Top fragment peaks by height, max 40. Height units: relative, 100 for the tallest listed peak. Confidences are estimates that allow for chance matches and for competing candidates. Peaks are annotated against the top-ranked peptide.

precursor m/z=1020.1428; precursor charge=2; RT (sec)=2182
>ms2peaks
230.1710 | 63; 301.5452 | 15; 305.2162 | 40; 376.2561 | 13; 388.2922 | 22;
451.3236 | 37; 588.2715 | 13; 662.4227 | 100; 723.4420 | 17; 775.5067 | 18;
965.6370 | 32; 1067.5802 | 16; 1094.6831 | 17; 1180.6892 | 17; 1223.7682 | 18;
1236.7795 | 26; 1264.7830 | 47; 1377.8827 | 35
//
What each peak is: 451.3236 (y1), 662.4227 (y3), 775.5067 (y4), 965.6370 (b3), 1094.6831 (b4), 1264.7830 (b6), 1377.8827 (b7), 305.2162 (intact tag)
Likeliest peptide: [+304.2071]-LK[+304.2071]DEGLLPNK[+304.2071] (secure)
Mods: a TMTpro tag on the N-terminus, a TMTpro tag on K2 and a TMTpro tag on K10
Theoretical neutral mass: 2038.2608 Da
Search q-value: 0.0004
Protein match: Leucine carboxyl methyltransferase 1 (Lcmt1, A2RTH5)
Location: 106-115

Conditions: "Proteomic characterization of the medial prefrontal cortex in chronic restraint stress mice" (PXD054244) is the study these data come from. The sample was obtained from Mus musculus. Sample details: material: medial prefrontal cortex. Digestion was done with trypsin. The mass spectrometer used for acquisition was Orbitrap Fusion Lumos.